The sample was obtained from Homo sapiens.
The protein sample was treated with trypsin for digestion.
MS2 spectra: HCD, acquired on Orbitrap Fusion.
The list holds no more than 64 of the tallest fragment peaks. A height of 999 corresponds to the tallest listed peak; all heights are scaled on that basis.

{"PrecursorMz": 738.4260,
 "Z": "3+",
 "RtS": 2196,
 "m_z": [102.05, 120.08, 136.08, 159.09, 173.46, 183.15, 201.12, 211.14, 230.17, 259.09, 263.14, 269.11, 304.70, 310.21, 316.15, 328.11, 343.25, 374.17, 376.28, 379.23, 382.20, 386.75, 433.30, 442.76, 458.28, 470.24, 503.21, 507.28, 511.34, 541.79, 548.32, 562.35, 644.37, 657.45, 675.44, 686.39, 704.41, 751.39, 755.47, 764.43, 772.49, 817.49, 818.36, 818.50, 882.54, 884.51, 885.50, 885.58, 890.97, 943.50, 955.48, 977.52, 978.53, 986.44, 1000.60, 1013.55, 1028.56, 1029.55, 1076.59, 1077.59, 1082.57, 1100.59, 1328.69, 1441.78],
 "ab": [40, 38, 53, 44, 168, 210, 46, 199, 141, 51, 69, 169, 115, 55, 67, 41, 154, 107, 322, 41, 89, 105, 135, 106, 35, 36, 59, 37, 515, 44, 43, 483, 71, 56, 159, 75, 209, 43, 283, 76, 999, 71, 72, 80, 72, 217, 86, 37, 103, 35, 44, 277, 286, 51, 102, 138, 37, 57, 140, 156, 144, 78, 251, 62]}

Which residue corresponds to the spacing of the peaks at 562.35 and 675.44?
The gap is 113.09, which matches leucine or isoleucine (L/I), residue mass 113.08.

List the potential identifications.
[TMT6plex]-LPAPFEESLDLPLWK[TMT6plex] [99%]

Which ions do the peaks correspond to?
376.28  y(1)
562.35  y(2)
675.44  y(3)
772.49  y(4)
386.75  y(4)²⁺
885.58  y(5)
1000.60  y(6)
343.25  b(1)
511.34  b(3)
755.47  b(5)
884.51  b(6)
1013.55  b(7)
1100.59  b(8)
1328.69  b(10)
1441.78  b(11)
1082.57  b(8)-H2O
183.15  int LP-CO
201.12  int SL
211.14  int LP
259.09  int EE
316.15  int SLD
374.17  int PFE
503.21  int PFEE
102.05  E immonium
120.08  F immonium
159.09  W immonium
230.17  cleaved tag

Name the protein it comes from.
Protein mono-ADP-ribosyltransferase PARP14 (PARP14, Q460N5), residues 318 to 332.

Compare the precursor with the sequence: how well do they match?
The deviation from the calculated m/z of 738.4256 is +0.6 ppm.

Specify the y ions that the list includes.
y1, y2, y3, y4, y5 and y6.

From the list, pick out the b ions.
b1, b3, b5, b6, b7, b8, b10 and b11.